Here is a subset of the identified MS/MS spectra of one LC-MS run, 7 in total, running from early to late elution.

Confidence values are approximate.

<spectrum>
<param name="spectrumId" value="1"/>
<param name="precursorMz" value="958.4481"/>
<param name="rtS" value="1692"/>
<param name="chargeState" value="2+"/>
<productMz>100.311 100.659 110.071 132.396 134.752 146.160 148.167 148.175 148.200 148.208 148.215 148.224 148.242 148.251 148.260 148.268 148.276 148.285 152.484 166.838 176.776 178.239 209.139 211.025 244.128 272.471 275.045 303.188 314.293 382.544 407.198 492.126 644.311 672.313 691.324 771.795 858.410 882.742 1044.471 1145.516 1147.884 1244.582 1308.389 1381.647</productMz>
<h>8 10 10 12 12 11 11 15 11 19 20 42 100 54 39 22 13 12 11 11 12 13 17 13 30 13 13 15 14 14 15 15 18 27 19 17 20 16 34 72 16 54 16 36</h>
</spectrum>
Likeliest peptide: SGVYQHVTGEMMGGHAVR (strong, 90%)
Calculated mass: 1914.8829 Da | Share of listed intensity explained: 34% | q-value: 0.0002 | Source protein: Cathepsin B (CTSB, A0ABI7WT34) | Species: Felis catus | Precursor neutral mass: 1914.882 Da
Ion assignments: H immonium at 110.071, b3 at 244.128, b4 at 407.198, a6 at 644.311, b6 at 672.313, y13²⁺ at 691.324, y8 at 858.410, y10 at 1044.471, y11 at 1145.516, y12 at 1244.582, y13 at 1381.647

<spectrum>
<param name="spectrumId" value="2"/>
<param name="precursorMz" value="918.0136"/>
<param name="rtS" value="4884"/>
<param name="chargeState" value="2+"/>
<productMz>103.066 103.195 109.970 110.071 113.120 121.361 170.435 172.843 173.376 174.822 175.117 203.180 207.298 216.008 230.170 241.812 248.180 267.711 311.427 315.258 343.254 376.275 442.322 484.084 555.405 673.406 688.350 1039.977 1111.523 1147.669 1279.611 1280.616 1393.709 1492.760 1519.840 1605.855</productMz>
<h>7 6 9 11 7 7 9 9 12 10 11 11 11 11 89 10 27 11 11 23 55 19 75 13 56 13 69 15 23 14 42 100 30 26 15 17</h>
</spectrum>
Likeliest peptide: [TMT6plex]-IVLPAPNPDHVGGYR at M+1 (strong, 90%)
Calculated mass: 1833.0100 Da | Share of listed intensity explained: 62% | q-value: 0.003 | Source protein: EF-hand domain-containing protein (SLC25A13, A0ABI7WB65) | Species: Felis catus | Precursor neutral mass: 1834.013 Da (M+1 peak)
Ion assignments: H immonium at 110.071, y1 at 175.117, cleaved tag at 230.170, a1 at 315.258, b1 at 343.254, b2 at 442.322, b3 at 555.405, y6 at 688.350, y10 at 1111.523, y12 at 1279.611, y12 M+1 at 1280.616

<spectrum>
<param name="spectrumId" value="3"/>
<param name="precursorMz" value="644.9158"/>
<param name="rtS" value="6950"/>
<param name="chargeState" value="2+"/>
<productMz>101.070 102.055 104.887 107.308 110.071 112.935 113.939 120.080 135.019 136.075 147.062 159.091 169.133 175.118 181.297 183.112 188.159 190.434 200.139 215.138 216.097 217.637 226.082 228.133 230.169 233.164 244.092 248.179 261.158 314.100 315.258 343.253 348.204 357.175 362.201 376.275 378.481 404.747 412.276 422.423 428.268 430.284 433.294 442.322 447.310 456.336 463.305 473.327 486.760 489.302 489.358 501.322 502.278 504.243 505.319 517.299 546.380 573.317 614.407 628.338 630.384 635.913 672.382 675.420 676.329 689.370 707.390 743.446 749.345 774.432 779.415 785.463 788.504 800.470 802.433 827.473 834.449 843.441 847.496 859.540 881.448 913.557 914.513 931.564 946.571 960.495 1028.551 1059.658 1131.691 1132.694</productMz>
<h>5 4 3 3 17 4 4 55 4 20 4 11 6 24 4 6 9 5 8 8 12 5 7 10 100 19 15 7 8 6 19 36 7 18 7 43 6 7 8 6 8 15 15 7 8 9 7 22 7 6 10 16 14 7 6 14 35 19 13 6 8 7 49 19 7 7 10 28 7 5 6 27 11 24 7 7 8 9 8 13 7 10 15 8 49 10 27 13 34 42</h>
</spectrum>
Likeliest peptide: [TMT6plex]-LSALEGLK[TMT6plex] (very strong, 99%)
Calculated mass: 1287.8168 Da | Share of listed intensity explained: 38% | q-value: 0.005 | Source protein: TPD52 like 2 (TPD52L2, A0ABI7WT49) | Species: Felis catus | Precursor neutral mass: 1287.817 Da
Ion assignments: E immonium at 102.055, cleaved tag at 230.169, a1 at 315.258, b1 at 343.253, y1 at 376.275, b2-H2O at 412.276, b2 at 430.284, a3 at 473.327, y2 at 489.358, b3 at 501.322, y3 at 546.380, b4 at 614.407, precursor-H2O²⁺ at 635.913, y4 at 675.420, b5 at 743.446, y5 at 788.504, b6 at 800.470, y6 at 859.540, b7 at 913.557, y7 at 946.571

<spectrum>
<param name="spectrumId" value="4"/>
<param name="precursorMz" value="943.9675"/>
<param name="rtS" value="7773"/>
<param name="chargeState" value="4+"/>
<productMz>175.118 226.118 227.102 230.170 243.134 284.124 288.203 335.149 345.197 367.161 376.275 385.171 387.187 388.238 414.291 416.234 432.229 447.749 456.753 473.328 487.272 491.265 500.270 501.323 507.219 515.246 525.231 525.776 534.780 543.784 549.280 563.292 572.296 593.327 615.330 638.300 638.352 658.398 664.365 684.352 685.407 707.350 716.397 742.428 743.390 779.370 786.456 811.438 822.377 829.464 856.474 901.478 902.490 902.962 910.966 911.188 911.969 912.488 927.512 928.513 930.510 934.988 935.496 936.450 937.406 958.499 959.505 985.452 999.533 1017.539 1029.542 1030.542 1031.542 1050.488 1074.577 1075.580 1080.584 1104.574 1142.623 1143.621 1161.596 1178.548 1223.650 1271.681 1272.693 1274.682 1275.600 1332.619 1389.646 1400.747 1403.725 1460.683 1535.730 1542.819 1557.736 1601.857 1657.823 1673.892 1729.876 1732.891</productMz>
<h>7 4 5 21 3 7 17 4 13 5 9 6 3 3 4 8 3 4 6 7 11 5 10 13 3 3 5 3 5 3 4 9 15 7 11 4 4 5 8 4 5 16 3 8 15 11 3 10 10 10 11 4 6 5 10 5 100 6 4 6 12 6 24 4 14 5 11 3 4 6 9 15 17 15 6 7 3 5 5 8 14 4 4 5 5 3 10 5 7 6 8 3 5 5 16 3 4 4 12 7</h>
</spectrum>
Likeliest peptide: [TMT6plex]-LASPSGSTSSGLEVVAPEGTSAPAGGPGALDDSATIC[Carbamidomethyl]R at M+1 (very strong, 99%)
Calculated mass: 3770.8472 Da | Share of listed intensity explained: 33% | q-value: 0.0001 | Source protein: Tripartite motif containing 28 (TRIM28, A0ABI8AP92) | Species: Felis catus | Precursor neutral mass: 3771.841 Da (M+1 peak)
Ion assignments: y1 at 175.118, internal PAG at 226.118, cleaved tag at 230.170, internal PEG at 284.124, y2 at 335.149, internal PEGT at 385.171, internal SGLE at 387.187, b2 at 414.291, a3 at 473.328, b3 at 501.323, y4 at 549.280, y12²⁺ at 638.300, b5 at 685.407, y6 at 707.350, b6 at 742.428, y16²⁺ at 779.370, y7 at 822.377, b7 at 829.464, b8 at 930.510, y8 at 937.406, b9-H2O at 999.533, b9 at 1017.539, y9 at 1050.488, b10 at 1104.574, b11 at 1161.596, y11 at 1178.548, b12 at 1274.682, y12 at 1275.600, y13 at 1332.619, y14 at 1389.646, b13 at 1403.725, y15 at 1460.683, y33-NH3²⁺ at 1535.730, y16 at 1557.736, b15 at 1601.857

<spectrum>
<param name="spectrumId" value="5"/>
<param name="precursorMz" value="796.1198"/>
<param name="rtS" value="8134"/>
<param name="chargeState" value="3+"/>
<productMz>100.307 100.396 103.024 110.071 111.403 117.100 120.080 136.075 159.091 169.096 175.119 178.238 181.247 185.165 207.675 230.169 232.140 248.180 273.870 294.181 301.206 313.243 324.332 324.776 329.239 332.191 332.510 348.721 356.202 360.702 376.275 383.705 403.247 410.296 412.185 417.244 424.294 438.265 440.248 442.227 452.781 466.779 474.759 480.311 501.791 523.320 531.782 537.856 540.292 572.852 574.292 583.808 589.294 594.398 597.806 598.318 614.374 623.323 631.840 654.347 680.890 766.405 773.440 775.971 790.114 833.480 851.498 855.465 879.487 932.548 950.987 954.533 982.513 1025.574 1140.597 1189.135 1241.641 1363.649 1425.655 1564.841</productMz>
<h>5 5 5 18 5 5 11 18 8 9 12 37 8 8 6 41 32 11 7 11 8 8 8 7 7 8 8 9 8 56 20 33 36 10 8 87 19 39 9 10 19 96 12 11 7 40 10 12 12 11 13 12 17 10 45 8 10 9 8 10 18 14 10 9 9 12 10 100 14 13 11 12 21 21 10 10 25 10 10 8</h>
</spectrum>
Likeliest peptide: [TMT6plex]-AHPQGLVLVTDAVPALGLGN[Deamidated]GR at M+1 (strong, 90%)
Calculated mass: 2384.3379 Da | Share of listed intensity explained: 51% | Source protein: N-acetylglucosamine-6-phosphate deacetylase (GTPBP3, A0ABI7WKQ7) | Species: Felis catus | Precursor neutral mass: 2385.338 Da (M+1 peak)
Ion assignments: H immonium at 110.071, internal PA at 169.096, y1 at 175.119, cleaved tag at 230.169, y2 at 232.140, b1 at 301.206, b4²⁺ at 332.191, b5²⁺ at 360.702, b6²⁺ at 417.244, b2 at 438.265, b7²⁺ at 466.779, b8²⁺ at 523.320, b9²⁺ at 572.852, y6 at 574.292, b10-H2O²⁺ at 614.374, b11²⁺ at 680.890, precursor-NH3³⁺ at 790.114, b6 at 833.480, y9 at 855.465, b7 at 932.548, y10 at 954.533, y11 at 1025.574, y12 at 1140.597, y13 at 1241.641

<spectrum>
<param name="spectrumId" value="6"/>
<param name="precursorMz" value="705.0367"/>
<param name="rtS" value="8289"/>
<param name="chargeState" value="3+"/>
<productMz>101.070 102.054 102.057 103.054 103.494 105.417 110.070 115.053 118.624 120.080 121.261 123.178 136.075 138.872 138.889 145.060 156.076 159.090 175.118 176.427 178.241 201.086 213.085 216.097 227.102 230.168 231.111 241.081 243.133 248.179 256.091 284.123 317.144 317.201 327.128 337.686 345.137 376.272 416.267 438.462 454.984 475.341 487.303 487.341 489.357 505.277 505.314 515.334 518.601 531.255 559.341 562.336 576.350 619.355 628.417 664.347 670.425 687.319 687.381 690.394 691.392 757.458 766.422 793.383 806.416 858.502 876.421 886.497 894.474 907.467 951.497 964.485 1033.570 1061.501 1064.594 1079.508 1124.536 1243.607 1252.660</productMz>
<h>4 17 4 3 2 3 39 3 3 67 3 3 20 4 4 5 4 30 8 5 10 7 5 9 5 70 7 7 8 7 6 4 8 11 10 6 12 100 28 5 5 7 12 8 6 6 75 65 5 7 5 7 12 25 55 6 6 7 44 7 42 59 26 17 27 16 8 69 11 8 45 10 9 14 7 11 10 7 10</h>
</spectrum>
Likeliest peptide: [TMT6plex]-SVVIEEFN[Deamidated]GTDWEK[TMT6plex] at M+1 (strong, 90%)
Calculated mass: 2111.0828 Da | Share of listed intensity explained: 62% | Source protein: CENP-V/GFA domain-containing protein (A0ABI7ZC45) | Species: Felis catus | Precursor neutral mass: 2112.088 Da (M+1 peak)
Ion assignments: E immonium at 102.054, F immonium at 120.080, W immonium at 159.090, cleaved tag at 230.168, internal IE at 243.133, b1 at 317.201, y3-NH3²⁺ at 337.686, y1 at 376.272, b2 at 416.267, y2-H2O at 487.303, a3 at 487.341, y2 at 505.314, b3 at 515.334, y7-H2O²⁺ at 531.255, b4 at 628.417, y3 at 691.392, b5 at 757.458, y4 at 806.416, a6 at 858.502, b6 at 886.497, y5 at 907.467, y6 at 964.485, b7 at 1033.570, y7-H2O at 1061.501, y7 at 1079.508

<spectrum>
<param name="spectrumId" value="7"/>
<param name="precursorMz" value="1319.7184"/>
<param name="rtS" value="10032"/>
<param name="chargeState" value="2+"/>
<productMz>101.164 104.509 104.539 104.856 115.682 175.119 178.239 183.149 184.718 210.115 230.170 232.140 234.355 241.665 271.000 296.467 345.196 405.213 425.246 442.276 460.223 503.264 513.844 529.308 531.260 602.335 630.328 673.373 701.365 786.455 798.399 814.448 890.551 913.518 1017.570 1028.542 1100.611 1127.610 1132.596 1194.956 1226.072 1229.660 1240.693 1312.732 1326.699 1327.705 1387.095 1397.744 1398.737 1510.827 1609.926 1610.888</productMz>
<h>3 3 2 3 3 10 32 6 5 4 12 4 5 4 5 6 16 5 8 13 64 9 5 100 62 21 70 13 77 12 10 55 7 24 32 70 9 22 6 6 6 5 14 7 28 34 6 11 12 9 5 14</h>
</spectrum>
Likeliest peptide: [TMT6plex]-DDAVALVDVIAPPDFILDSPIGR at M+1 (very strong, 99%)
Calculated mass: 2636.4264 Da | Share of listed intensity explained: 83% | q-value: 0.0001 | Source protein: Acyl-coenzyme A oxidase (ACOX3, A0ABI7Z2U2) | Species: Felis catus | Precursor neutral mass: 2637.422 Da (M+1 peak)
Ion assignments: y1 at 175.119, cleaved tag at 230.170, y2 at 232.140, b1 at 345.196, y4-NH3 at 425.246, y4 at 442.276, b2 at 460.223, a3 at 503.264, y5 at 529.308, b3 at 531.260, a4 at 602.335, b4 at 630.328, a5 at 673.373, b5 at 701.365, a6 at 786.455, b6 at 814.448, b7 at 913.518, y9 at 1017.570, b8 at 1028.542, b9 at 1127.610, y10 at 1132.596, y11 at 1229.660, b10 at 1240.693, y12 at 1326.699, y12 M+1 at 1327.705, y13 at 1397.744, y13 M+1 at 1398.737, y14 at 1510.827

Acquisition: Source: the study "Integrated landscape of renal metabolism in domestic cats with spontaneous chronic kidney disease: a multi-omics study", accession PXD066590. Sample organism: Felis catus. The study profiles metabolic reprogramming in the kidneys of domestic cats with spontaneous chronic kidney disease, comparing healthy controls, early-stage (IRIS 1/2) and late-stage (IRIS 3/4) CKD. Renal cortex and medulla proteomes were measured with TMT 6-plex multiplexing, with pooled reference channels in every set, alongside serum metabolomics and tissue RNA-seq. Sample conditions: material: kidney cortex. The proteins underwent trypsin digestion. The instrument in this experiment was Orbitrap Fusion Lumos.